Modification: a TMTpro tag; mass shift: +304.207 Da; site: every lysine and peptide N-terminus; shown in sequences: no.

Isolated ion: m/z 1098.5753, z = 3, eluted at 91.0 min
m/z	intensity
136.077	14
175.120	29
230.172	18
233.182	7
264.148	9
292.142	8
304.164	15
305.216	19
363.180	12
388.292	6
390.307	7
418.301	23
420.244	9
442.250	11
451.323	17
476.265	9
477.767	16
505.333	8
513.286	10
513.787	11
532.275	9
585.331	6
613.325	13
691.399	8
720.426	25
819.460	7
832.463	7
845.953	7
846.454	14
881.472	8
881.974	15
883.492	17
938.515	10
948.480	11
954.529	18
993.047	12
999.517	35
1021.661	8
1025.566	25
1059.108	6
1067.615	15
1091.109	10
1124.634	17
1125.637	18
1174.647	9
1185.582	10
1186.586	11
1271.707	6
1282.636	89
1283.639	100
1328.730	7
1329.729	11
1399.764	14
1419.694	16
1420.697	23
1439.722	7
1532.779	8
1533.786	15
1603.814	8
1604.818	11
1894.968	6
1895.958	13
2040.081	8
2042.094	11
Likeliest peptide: LSSQYAAVFGAPGHALHPGEPALGEVEER, 0.99
Molecular formula: C141[13C]7H226N38[15N]2O45
Calculated monoisotopic mass: 3292.6801 Da
Matched intensity: 73%
Protein match: Microtubule-associated protein 1A (Map1a, Q9QYR6)
Protein positions: 950-978
Taxon: Mus musculus
Observed mass: 3292.704 Da
Peak assignments: 136.077 (immonium Y); 175.120 (y1); 292.142 (internal PGH); 304.164 (y2); 305.216 (whole tag); 363.180 (internal APGH); 390.307 (a1); 418.301 (b1); 476.265 (internal PGHAL); 505.333 (b2); 532.275 (y4); 613.325 (internal PGHALH); 720.426 (b4); 845.953 (b14^2); 846.454 (b14^2 M+1); 881.472 (b15^2); 881.974 (b15^2 M+1); 883.492 (b5); 954.529 (b6); 999.517 (y9); 1025.566 (b7); 1124.634 (b8); 1125.637 (b8 M+1); 1185.582 (y11); 1186.586 (y11 M+1); 1271.707 (b9); 1282.636 (y12); 1283.639 (y12 M+1); 1328.730 (b10); 1329.729 (b10 M+1); 1399.764 (b11); 1419.694 (y13); 1420.697 (y13 M+1); 1532.779 (y14); 1603.814 (y15); 1604.818 (y15 M+1); 1894.968 (y18); 1895.958 (y18 M+1)

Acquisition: The sample analysed here came from Mus musculus. Recorded for this sample: run type: fraction series; material: hippocampus; fraction: 1. Proteins were digested with trypsin. Mass spectrometer Orbitrap Exploris 480, fragmentation HCD.